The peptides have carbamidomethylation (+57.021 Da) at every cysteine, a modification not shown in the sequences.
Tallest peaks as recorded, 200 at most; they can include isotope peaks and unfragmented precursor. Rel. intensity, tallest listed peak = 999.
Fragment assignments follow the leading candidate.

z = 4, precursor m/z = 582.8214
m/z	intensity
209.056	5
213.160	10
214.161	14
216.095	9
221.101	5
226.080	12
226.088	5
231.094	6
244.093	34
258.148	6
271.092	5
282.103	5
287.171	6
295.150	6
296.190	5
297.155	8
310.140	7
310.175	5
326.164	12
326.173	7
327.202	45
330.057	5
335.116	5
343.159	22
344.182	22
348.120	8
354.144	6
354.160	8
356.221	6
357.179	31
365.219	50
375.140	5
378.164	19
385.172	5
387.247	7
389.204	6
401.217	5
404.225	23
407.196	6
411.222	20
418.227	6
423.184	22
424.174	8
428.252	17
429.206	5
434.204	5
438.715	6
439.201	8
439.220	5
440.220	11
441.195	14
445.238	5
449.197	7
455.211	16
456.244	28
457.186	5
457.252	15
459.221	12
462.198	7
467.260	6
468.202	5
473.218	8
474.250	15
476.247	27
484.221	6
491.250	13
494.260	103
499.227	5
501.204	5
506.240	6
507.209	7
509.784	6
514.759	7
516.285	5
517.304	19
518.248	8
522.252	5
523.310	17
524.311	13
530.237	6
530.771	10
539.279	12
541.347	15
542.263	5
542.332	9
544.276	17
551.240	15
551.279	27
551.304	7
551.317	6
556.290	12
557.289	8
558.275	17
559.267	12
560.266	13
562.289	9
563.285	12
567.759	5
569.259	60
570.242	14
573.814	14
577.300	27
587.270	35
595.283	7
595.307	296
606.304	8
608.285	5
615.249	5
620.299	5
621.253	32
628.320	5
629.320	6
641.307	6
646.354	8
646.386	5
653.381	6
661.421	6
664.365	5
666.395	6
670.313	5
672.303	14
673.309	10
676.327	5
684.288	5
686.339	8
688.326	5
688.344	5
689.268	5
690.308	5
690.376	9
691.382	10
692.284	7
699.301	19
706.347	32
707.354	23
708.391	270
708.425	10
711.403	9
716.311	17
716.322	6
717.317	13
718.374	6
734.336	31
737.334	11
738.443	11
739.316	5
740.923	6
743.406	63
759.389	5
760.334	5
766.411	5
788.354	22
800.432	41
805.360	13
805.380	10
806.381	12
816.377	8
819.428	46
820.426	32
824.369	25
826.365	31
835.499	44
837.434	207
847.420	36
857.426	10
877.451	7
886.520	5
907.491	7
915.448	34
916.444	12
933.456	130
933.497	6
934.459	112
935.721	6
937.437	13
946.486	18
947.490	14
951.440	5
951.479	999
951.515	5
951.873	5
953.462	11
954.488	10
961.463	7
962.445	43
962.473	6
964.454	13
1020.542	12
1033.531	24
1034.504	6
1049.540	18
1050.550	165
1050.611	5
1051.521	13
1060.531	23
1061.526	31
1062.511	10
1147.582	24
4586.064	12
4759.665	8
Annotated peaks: 886.520: y8, 800.432: y15^2, 216.095: b2 +SQ, 559.267: b5 +LET, 857.426: b16^2, 1020.542: b19^2 +AVR, 440.220: b4-H2O, 441.195: b4-NH3, 933.497: b18-H2O^2
Top hit: SQLETAVMNLAVNARDAVRAAK [0.60] / none of these [0.40]

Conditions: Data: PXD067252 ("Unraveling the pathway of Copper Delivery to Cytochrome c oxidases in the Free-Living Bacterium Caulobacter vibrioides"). Origin (species): Caulobacter vibrioides NA1000. Sample details: strain: NA1000; material: whole cells. Proteins were subjected to digestion with trypsin. Measured on timsTOF Pro.